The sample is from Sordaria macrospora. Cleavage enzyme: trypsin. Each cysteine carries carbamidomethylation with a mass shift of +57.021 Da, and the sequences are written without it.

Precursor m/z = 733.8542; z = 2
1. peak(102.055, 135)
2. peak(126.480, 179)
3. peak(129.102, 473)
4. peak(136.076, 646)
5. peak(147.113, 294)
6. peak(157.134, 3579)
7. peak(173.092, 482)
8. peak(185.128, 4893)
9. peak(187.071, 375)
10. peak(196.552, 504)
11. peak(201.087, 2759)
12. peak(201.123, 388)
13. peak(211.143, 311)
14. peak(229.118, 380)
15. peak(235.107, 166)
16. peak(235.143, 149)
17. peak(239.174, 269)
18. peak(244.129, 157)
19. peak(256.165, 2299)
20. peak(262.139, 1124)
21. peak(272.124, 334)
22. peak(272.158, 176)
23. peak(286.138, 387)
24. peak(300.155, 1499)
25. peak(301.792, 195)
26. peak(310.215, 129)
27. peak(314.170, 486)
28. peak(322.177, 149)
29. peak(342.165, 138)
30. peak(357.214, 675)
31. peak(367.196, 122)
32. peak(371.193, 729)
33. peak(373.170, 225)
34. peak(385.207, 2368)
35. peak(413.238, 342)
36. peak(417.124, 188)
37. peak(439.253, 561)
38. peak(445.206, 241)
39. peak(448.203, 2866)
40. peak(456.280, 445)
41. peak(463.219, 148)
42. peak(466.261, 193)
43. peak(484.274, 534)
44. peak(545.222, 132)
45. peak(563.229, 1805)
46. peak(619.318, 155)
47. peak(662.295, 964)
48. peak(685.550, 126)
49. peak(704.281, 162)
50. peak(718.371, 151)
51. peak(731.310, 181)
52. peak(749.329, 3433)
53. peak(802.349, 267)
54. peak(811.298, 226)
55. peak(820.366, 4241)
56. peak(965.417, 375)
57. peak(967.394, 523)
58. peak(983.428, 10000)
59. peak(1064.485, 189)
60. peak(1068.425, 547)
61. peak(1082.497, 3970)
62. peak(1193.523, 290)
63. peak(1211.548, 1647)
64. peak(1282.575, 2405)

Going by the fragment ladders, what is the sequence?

Precursor neutral mass is 1465.694 Da (m/z 733.8542, charge state 2+).

y series, read from the C-terminus, starting from water plus a proton (19.018):
y1 147.113: +128.095 = K
y2 262.139: +115.026 = D
y(n) 448.203: +186.064 = maybe W, or A + D, or E + G; order not shown
y(n) 563.229: +115.026 = D
y(n) 662.295: +99.066 = V
y(n) 749.329: +87.034 = S
y(n) 820.366: +71.037 = A
y(n) 983.428: +163.062 = Y
y(n) 1082.497: +99.069 = V
y(n) 1211.548: +129.051 = E
y(n) 1282.575: +71.027 = A
MH+ minus the last y ion: 184.13 = maybe A + L/I; order not shown

b series, reading in from the N-terminus, initial value a proton (1.007):
b2 185.128: +184.121 = maybe A + L/I; order not shown
b3 256.165: +71.037 = A
b4 385.207: +129.042 = E
b5 484.274: +99.067 = V
b7 718.371: +234.097 = maybe A + Y, or F + S, or H + P; order not shown

Result: [184.121 Da]AEVYASVD[186.064 Da]DK, incomplete where a mass is shown.

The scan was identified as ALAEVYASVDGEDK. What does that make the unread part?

Gap 184.121 -> AL (184.121)
Gap 186.064 -> GE (186.064)
Whole peptide: calculated 1465.694 Da, measured 1465.694.

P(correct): 99%
Fragment matches:
- 102.055: imm(E)
- 129.102: y1-H2O
- 136.076: imm(Y)
- 147.113: y1
- 157.134: a2
- 173.092: int. AE-CO
- 185.128: b2
- 187.071: int. GE
- 201.087: int. AE
- 201.123: int. EV-CO
- 229.118: int. EV
- 235.107: int. YA
- 244.129: y2-H2O
- 256.165: b3
- 262.139: y2
- 272.124: int. VDG
- 300.155: int. AEV
- 314.170: int. LAE
- 357.214: a4
- 367.196: b4-H2O
- 373.170: y3-H2O
- 385.207: b4
- 413.238: int. LAEV
- 417.124: int. DGED
- 448.203: y4
- 456.280: a5
- 463.219: int. AEVY
- 466.261: b5-H2O
- 484.274: b5
- 545.222: y5-H2O
- 563.229: y5
- 662.295: y6
- 718.371: b7
- 749.329: y7
- 802.349: y8-H2O
- 820.366: y8
- 965.417: y9-H2O
- 983.428: y9
- 1064.485: y10-H2O
- 1082.497: y10
- 1193.523: y11-H2O
- 1211.548: y11
- 1282.575: y12